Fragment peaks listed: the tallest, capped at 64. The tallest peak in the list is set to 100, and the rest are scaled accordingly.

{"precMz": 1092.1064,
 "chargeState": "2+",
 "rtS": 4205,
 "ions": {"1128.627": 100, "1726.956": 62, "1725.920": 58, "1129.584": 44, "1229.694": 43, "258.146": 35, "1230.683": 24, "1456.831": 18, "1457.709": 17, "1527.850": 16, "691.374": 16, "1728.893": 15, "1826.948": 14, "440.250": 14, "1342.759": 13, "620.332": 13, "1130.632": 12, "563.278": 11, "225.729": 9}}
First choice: TGVVTPTANLTPVQLAGTTVSR
Estimated confidence: 90%
PTMs: none | Precursor mass error: +1.1 ppm | Share of listed intensity explained: 61% | Bonds covered: 9 of 21 | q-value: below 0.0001 | Source protein: DNA ligase (ligA, Q04KH2) | Position in protein: 322-343 | Observed mass: 2182.198 Da
Matched peaks:
1128.627	y11
1725.920	y17
1229.694	y12
258.146	b3
1456.831	y14
1527.850	y15
691.374	y7
440.250	b5-H2O
1342.759	y13
620.332	y6

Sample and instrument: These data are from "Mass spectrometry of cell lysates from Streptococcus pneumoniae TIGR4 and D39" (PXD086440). Organisms in this study: Streptococcus pneumoniae TIGR4 and Streptococcus pneumoniae D39. The sample: strain: D39; genotype: wild type; material: cell lysate; extract: size-exclusion fractions 4-5, >10 kDa, SDS-PAGE band. Protease for the digest: trypsin. Instrument = Q Exactive HF.